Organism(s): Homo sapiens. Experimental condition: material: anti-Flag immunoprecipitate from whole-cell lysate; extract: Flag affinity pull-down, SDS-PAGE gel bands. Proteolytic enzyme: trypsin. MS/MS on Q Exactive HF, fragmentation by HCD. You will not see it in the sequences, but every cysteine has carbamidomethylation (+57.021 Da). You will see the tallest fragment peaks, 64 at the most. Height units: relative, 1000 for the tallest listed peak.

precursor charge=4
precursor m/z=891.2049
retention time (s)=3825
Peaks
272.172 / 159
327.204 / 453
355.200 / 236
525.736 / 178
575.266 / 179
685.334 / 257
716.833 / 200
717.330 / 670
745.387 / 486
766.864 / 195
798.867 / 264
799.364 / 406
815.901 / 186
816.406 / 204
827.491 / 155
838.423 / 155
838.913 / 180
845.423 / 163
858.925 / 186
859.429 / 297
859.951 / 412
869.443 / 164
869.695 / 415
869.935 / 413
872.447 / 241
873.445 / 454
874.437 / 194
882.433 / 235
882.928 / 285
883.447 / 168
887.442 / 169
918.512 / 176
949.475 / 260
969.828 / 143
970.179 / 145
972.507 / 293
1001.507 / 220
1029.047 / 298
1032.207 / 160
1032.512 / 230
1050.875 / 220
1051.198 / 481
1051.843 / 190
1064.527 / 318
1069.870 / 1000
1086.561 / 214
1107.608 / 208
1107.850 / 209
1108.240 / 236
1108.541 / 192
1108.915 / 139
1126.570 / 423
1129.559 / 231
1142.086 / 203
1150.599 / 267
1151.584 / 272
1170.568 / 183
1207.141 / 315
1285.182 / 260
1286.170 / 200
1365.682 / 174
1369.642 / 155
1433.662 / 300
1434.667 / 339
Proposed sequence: SPGLGGGEGGSHGVIQDLSILHQHVQQQPAQHHR
Confidence: 99%
Modified residues: none
Molecular formula: C151H237N53O48
Monoisotopic mass: 3560.7734 Da
Precursor mass error: +4.8 ppm
Bond coverage: 19 of 33
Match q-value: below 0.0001
Taxon: Homo sapiens
Neutral mass: 3560.790 Da
Ion assignments:
| m/z | ion |
|---|---|
| 1069.870 | y30+++ |
| 745.387 | y6 |
| 873.445 | y7 |
| 327.204 | a4 |
| 1126.570 | y32+++ |
| 869.695 | y33++++ M+1 |
| 1207.141 | y20++ |
| 1029.047 | y17++ |
| 972.507 | y16++ |
| 1150.599 | y19++ |
| 1285.182 | y22++ |
| 872.447 | y14++ |
| 355.200 | b4 |
| 1129.559 | y9 |
| 1001.507 | y8 |
| 1050.875 | y29+++ |
| 1086.561 | y18++ |
| 816.406 | y13++ M+1 |
| 1142.086 | y19-NH3++ |
| 815.901 | y13++ |
| 575.266 | b14++ |
| 525.736 | b13++ |
| 1365.682 | y11 |
| 869.443 | y33++++ |
| 969.828 | y26+++ |